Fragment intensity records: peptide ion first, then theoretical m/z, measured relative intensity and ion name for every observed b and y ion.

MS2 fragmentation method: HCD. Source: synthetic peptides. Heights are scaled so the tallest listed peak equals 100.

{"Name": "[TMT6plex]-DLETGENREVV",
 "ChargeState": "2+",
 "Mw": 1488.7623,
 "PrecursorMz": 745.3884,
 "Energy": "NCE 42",
 "data": {"118.086": [4, "y1"], "217.155": [6, "y2"], "345.197": [100, "b1"], "346.197": [13, "y3"], "458.281": [28, "b2"], "502.298": [8, "y4"], "572.793": [20, "b8(2+)"], "573.293": [9, "y10(2+)"], "587.324": [59, "b3"], "616.341": [37, "y5"], "637.315": [13, "b9(2+)"], "686.849": [5, "b10(2+)"], "688.371": [24, "b4"], "745.384": [83, "y6"], "802.405": [9, "y7"], "874.436": [34, "b6"], "903.453": [21, "y8"], "988.478": [13, "b7"], "1032.496": [7, "y9"], "1145.580": [33, "y10"]}}

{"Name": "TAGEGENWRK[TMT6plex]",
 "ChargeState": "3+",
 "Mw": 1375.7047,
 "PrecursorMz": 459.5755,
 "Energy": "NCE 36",
 "data": {"173.092": [18, "b2"], "230.114": [4, "b3"], "359.732": [3, "y3(2+)"], "376.276": [19, "y1"], "416.753": [10, "y4(2+)"], "481.274": [3, "y5(2+)"], "509.785": [36, "y6(2+)"], "574.307": [12, "y7(2+)"], "602.817": [100, "y8(2+)"], "638.336": [26, "y9(2+)"]}}

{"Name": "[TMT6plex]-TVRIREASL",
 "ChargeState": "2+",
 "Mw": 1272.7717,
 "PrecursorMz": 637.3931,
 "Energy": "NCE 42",
 "data": {"132.102": [23, "y1"], "219.134": [45, "y2"], "331.218": [42, "b1"], "428.290": [81, "b5(2+)"], "430.286": [29, "b2"], "472.288": [13, "y8(2+)"], "492.811": [39, "b6(2+)"], "528.330": [42, "b7(2+)"], "571.846": [100, "b8(2+)"], "575.315": [29, "y5"], "586.387": [19, "b3"], "688.399": [29, "y6"], "699.471": [16, "b4"], "943.568": [10, "y8"]}}

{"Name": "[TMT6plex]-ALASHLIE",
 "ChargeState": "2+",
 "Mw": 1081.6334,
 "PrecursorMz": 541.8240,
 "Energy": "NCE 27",
 "data": {"261.145": [6, "y2"], "355.213": [75, "b5(2+)"], "374.229": [1, "y3"], "411.755": [100, "b6(2+)"], "468.297": [39, "b7(2+)"], "485.328": [1, "b3"], "572.361": [7, "b4"], "709.419": [9, "b5"], "822.503": [4, "b6"]}}

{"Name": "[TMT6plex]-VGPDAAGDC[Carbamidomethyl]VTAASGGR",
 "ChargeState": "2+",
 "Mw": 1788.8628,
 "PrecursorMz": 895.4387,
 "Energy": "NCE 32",
 "data": {"175.119": [15, "y1"], "232.140": [1, "y2"], "289.162": [3, "y3"], "329.239": [64, "b1"], "376.194": [6, "y4"], "386.260": [26, "b2"], "447.231": [7, "y5"], "518.268": [7, "y6"], "598.340": [100, "b4"], "619.316": [7, "y7"], "669.377": [13, "b5"], "702.812": [1, "y15(2+)"], "718.384": [4, "y8"], "731.323": [4, "y16(2+)"], "740.414": [15, "b6"], "797.435": [5, "b7"], "878.415": [63, "y9"], "912.462": [43, "b8"], "993.442": [5, "y10"], "1050.463": [20, "y11"], "1072.493": [7, "b9"], "1121.500": [16, "y12"], "1171.562": [10, "b10"], "1192.537": [88, "y13"], "1272.609": [7, "b11"], "1307.564": [5, "y14"], "1343.646": [7, "b12"], "1404.617": [21, "y15"], "1414.683": [7, "b13"], "1461.639": [65, "y16"], "1501.715": [2, "b14"]}}

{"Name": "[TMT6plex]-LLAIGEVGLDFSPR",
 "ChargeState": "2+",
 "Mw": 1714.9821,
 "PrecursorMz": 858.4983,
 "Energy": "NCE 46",
 "data": {"175.119": [28, "y1"], "272.172": [32, "y2"], "343.254": [100, "b1"], "359.204": [10, "y3"], "456.338": [74, "b2"], "506.272": [79, "y4"], "527.375": [64, "b3"], "621.299": [3, "y5"], "640.460": [17, "b4"], "697.481": [17, "b5"], "734.383": [1, "y6"], "791.405": [4, "y7"], "826.524": [23, "b6"], "890.473": [7, "y8"], "925.592": [3, "b7"], "982.613": [5, "b8"], "1076.537": [5, "y10"], "1189.621": [2, "y11"], "1210.724": [2, "b10"], "1260.658": [3, "y12"], "1373.742": [3, "y13"]}}

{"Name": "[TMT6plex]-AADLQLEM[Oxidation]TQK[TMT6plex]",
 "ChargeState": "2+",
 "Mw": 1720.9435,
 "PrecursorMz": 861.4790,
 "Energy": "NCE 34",
 "data": {"301.207": [29, "b1"], "372.244": [21, "b2"], "376.276": [36, "y1"], "487.271": [100, "b3"], "504.334": [25, "y2"], "600.355": [20, "b4"], "605.382": [15, "y3"], "728.414": [31, "b5"], "752.417": [5, "y4"], "841.498": [17, "b6"], "881.460": [3, "y5"], "970.541": [15, "b7"], "994.544": [3, "y6"], "1117.576": [1, "b8"], "1122.603": [2, "y7"], "1235.687": [3, "y8"]}}

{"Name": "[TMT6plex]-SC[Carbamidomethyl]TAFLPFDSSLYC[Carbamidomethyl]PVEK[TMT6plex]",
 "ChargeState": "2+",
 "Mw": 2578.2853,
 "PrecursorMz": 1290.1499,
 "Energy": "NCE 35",
 "data": {"317.202": [5, "b1"], "376.276": [31, "y1"], "477.233": [7, "b2"], "505.318": [17, "y2"], "578.281": [17, "b3"], "649.318": [38, "b4"], "701.440": [58, "y4"], "796.386": [96, "b5"], "861.470": [30, "y5"], "909.470": [100, "b6"], "1024.533": [20, "y6"], "1137.618": [6, "y7"], "1153.591": [3, "b8"], "1224.650": [6, "y8"], "1268.618": [19, "b9"], "1311.682": [23, "y9"], "1355.650": [3, "b10"], "1426.708": [9, "y10"], "1442.682": [4, "b11"], "1555.766": [6, "b12"], "1670.830": [44, "y12"], "1718.830": [3, "b13"], "1783.914": [7, "y13"], "1878.860": [7, "b14"]}}

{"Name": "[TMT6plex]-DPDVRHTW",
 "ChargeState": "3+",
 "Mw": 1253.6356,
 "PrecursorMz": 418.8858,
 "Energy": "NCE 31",
 "data": {"205.097": [18, "y1"], "306.145": [11, "y2"], "345.197": [64, "b1"], "349.690": [18, "y5(2+)"], "406.727": [23, "b5(2+)"], "442.250": [5, "b2"], "443.204": [2, "y3"], "455.730": [5, "y7(2+)"], "475.256": [11, "b6(2+)"], "525.780": [3, "b7(2+)"], "557.277": [100, "b3"], "599.305": [6, "y4"], "656.345": [5, "b4"], "698.373": [4, "y5"], "812.446": [4, "b5"], "813.400": [6, "y6"]}}

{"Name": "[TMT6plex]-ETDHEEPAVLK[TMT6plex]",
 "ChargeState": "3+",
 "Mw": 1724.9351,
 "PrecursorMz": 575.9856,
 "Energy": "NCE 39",
 "data": {"356.677": [28, "b4(2+)"], "359.213": [3, "b1"], "376.276": [22, "y1"], "378.763": [2, "y5(2+)"], "421.198": [18, "b5(2+)"], "460.260": [2, "b2"], "485.719": [14, "b6(2+)"], "489.360": [26, "y2"], "534.246": [7, "b7(2+)"], "569.764": [1, "b8(2+)"], "575.287": [100, "b3"], "588.428": [16, "y3"], "659.465": [10, "y4"], "712.346": [11, "b4"], "756.518": [16, "y5"], "841.389": [5, "b5"], "885.561": [1, "y6"], "970.432": [4, "b6"]}}

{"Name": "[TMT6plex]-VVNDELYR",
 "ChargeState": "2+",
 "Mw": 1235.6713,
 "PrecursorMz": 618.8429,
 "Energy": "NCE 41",
 "data": {"175.119": [100, "y1"], "329.239": [52, "b1"], "338.182": [14, "y2"], "428.307": [23, "b2"], "451.266": [28, "y3"], "542.350": [19, "b3"], "580.309": [60, "y4"], "657.377": [89, "b4"], "695.336": [7, "y5"], "786.419": [70, "b5"], "809.379": [9, "y6"], "899.504": [14, "b6"], "908.447": [20, "y7"]}}

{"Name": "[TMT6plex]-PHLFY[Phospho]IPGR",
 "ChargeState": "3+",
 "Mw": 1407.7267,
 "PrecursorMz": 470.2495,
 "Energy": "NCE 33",
 "data": {"165.100": [4, "y3(2+)"], "175.119": [14, "y1"], "221.642": [3, "y4(2+)"], "232.140": [6, "y2"], "232.645": [38, "b2(2+)"], "289.187": [33, "b3(2+)"], "329.193": [64, "y3"], "362.721": [15, "b4(2+)"], "416.691": [18, "y6(2+)"], "442.277": [21, "y4"], "464.282": [100, "b2"], "484.236": [52, "b5(2+)"], "577.366": [22, "b3"], "685.307": [46, "y5"], "724.434": [4, "b4"], "832.375": [57, "y6"], "945.459": [9, "y7"], "967.464": [4, "b5"]}}

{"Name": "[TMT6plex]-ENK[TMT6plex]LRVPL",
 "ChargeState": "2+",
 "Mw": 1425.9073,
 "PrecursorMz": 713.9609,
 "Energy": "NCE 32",
 "data": {"229.155": [21, "y2"], "328.223": [5, "y3"], "359.213": [15, "b1"], "472.302": [4, "b4(2+)"], "473.256": [5, "b2"], "477.837": [2, "y6(2+)"], "484.324": [7, "y4"], "534.858": [30, "y7(2+)"], "550.353": [100, "b5(2+)"], "597.408": [8, "y5"], "599.887": [51, "b6(2+)"], "648.414": [11, "b7(2+)"], "830.514": [6, "b3"], "943.598": [4, "b4"], "954.666": [3, "y6"], "1068.709": [11, "y7"]}}

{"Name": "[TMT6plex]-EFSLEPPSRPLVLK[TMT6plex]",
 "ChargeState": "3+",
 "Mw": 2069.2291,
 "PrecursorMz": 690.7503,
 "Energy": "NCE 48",
 "data": {"294.718": [3, "y3(2+)"], "351.260": [3, "y4(2+)"], "359.213": [100, "b1"], "376.276": [63, "y1"], "399.786": [1, "y5(2+)"], "477.837": [1, "y6(2+)"], "489.360": [38, "y2"], "506.281": [38, "b2"], "569.879": [2, "y8(2+)"], "588.428": [17, "y3"], "593.313": [74, "b3"], "618.406": [16, "y9(2+)"], "701.512": [6, "y4"], "706.397": [29, "b4"], "782.985": [1, "y12(2+)"], "791.446": [1, "b12(2+)"], "798.565": [21, "y5"], "835.440": [33, "b5"], "932.493": [3, "b6"], "1235.804": [3, "y9"]}}